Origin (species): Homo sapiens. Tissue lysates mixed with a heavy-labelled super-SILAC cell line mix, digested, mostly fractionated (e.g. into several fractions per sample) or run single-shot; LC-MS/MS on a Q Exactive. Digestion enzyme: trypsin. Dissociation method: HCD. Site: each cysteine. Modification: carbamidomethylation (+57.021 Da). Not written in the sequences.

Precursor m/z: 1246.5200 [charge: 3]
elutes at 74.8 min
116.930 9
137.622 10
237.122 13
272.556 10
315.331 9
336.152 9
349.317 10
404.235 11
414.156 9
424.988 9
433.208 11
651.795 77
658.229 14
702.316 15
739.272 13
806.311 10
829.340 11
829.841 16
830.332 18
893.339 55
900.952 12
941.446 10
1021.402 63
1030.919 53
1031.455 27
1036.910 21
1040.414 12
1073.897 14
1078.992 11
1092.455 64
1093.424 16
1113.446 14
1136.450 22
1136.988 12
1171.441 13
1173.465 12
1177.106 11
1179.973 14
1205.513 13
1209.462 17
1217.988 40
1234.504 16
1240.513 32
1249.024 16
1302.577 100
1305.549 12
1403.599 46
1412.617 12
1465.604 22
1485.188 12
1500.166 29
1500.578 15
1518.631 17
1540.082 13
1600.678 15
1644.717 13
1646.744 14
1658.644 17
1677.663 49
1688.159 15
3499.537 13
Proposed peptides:
1) TSSSSSSDSSTNLHSPNPSDDGADTPLAQSDEEEER via the M+1 peak (65%)
2) TSSSSSSDSSTNLHSPN[+0.9840]PSDDGADTPLAQSDEEEER (25%)
Protein: Dysbindin domain-containing protein 2 (DBNDD2, Q9BQY9)
Position in protein: 213-248
Taxon: Homo sapiens
Annotated peaks for the first candidate: 433.208 (y3) | 651.795 (y11 2+) | 702.316 (y12 2+) | 739.272 (b8) | 806.311 (y6) | 829.841 (b17-H2O 2+) | 830.332 (b17-NH3 2+) | 893.339 (y7) | 1021.402 (y8) | 1030.919 (y19 2+) | 1036.910 (b21-H2O 2+) | 1092.455 (y9) | 1179.973 (y22 2+) | 1205.513 (y10) | 1209.462 (b25-NH3 2+) | 1217.988 (b25 2+) | 1240.513 (prec-NH3 3+) | 1302.577 (y11) | 1403.599 (y26-H2O 2+) | 1412.617 (y26 2+) | 1465.604 (b15) | 1518.631 (y13) | 1600.678 (y30 2+) | 1646.744 (y15)